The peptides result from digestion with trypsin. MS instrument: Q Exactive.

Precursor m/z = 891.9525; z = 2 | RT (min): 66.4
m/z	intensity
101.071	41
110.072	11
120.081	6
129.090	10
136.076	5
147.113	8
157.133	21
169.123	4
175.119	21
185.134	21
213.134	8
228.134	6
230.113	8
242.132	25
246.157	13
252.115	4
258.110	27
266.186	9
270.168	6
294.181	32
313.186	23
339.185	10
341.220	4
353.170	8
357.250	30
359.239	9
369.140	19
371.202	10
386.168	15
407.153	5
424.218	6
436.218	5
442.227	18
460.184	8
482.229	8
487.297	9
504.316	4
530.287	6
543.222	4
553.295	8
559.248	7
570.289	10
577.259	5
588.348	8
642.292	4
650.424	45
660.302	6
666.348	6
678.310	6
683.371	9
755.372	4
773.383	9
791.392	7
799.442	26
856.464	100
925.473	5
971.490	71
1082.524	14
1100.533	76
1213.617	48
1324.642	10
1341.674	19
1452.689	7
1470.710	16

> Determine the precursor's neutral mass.
Using (m/z − 1.00728) × 2, the mass is 1781.890 Da.

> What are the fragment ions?
175.119: y1 +R; 246.157: y2 +A; 359.239: y3 +L; 487.297: y4 +Q; 588.348: y5 +T; 799.442: y7 +PN; 856.464: y8 +G; 971.490: y9 +N(deam); 1100.533: y10 +E; 1213.617: y11 +L; 1341.674: y12 +Q; 1470.710: y13 +E; 313.186: b3 +ALQ; 442.227: b4 +E; 570.289: b5 +Q; 683.371: b6 +L; 1082.524: y10-H2O; 1324.642: y12-NH3; 424.218: b4-H2O; 666.348: b6-NH3; 157.133: a2; 230.113: TQ internal; 258.110: QE internal; 386.168: QEQ internal; 101.071: imm. Q

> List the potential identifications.
  ALQEQLEN(deam)GPNTQLAR 99%

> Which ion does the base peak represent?
The signal at m/z 856.464 is annotated y8: the last 8 residues (GPNTQLAR), charge 1+.

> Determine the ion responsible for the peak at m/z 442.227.
The annotation at m/z 442.227 is b4, which stands for the first 4 residues (ALQE), charge 1+.

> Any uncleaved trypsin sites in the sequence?
No missed sites.